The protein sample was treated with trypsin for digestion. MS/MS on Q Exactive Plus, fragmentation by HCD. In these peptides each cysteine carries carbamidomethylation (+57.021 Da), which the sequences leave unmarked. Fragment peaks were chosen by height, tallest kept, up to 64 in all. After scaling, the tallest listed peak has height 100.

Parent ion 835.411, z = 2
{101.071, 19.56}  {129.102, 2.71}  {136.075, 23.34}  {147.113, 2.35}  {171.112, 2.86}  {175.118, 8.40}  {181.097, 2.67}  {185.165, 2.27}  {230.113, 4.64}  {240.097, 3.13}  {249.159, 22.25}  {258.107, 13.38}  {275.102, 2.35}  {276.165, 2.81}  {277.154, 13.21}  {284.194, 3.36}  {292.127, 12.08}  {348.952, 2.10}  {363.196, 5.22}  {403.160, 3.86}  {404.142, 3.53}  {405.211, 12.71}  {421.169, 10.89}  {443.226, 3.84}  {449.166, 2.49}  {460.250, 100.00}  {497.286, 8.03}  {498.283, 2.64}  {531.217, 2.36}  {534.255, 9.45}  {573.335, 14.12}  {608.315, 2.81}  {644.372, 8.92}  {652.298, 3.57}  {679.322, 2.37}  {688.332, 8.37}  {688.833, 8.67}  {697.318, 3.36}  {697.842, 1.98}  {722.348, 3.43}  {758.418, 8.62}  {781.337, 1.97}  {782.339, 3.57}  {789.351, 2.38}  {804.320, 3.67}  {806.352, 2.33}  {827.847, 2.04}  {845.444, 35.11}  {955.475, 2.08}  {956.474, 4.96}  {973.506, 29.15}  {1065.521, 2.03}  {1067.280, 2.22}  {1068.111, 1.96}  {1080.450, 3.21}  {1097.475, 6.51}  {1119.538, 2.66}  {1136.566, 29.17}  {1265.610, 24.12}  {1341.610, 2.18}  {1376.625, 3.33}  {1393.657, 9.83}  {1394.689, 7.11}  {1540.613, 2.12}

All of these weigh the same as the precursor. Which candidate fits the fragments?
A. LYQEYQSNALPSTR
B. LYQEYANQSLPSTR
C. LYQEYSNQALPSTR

A

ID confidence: confident
Labelled peaks: y1 +R 175.12, y2 +T 276.17, y3 +S 363.20, y4 +P 460.25, y5 +L 573.34, y6 +A 644.37, y7 +N 758.42, y8 +S 845.44, y9 +Q 973.51, y10 +Y 1136.57, y11 +E 1265.61, y12 +Q 1393.66, b2 +LY 277.15, b3 +Q 405.21, b4 +E 534.26, b5 +Y 697.32, b9 1097.48, y4-NH3 443.23, y9-NH3 956.47, y10-NH3 1119.54, y12-H2O 2+ 688.33, b9-NH3 1080.45, a2 249.16, internal QE-CO 230.11, internal QE-H2O 240.10, internal QE 258.11, internal YQ 292.13, internal YQE-H2O 403.16, internal YQE 421.17, imm Q 101.07, imm Y 136.08, y12-H2O 2+ iso1 688.83